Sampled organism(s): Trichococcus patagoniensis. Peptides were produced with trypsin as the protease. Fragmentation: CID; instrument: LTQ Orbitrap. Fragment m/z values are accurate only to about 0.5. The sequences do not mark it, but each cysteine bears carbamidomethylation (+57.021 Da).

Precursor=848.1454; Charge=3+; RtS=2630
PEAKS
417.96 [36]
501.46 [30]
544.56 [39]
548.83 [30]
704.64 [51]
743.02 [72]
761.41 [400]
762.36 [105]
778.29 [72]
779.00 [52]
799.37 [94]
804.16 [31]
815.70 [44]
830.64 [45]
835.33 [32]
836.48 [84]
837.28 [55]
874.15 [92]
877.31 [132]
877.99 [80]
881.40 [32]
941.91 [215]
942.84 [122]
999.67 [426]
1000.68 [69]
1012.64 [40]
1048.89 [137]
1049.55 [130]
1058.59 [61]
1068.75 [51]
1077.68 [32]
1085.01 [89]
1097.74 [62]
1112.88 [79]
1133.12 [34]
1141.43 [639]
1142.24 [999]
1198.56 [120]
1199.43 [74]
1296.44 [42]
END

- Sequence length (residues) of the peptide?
  Peptide length = 25 residues.

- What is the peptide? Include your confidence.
  FIGGAVDEPVRPFVAILGGAKVSDK, 99%

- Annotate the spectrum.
  743.02 -> b14++, 761.41 -> y8, 762.36 -> y8 iso1, 778.29 -> b15++, 799.37 -> y24+++ or b24+++, 874.15 -> y9, 877.31 -> y17++, 941.91 -> y18++, 999.67 -> y19++, 1048.89 -> y20++, 1058.59 -> y11, 1085.01 -> y21++, 1097.74 -> b22++, 1198.56 -> b24++ or y24++

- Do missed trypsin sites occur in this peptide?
  The missed-cleavage count is 1, with no cut after K21.

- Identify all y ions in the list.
  y8, y9, y11, y17, y18, y19, y20 and y21.

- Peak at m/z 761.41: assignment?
  The peak at m/z 761.41 is assigned to y8, which represents the last 8 residues (GGAKVSDK), charge 1+.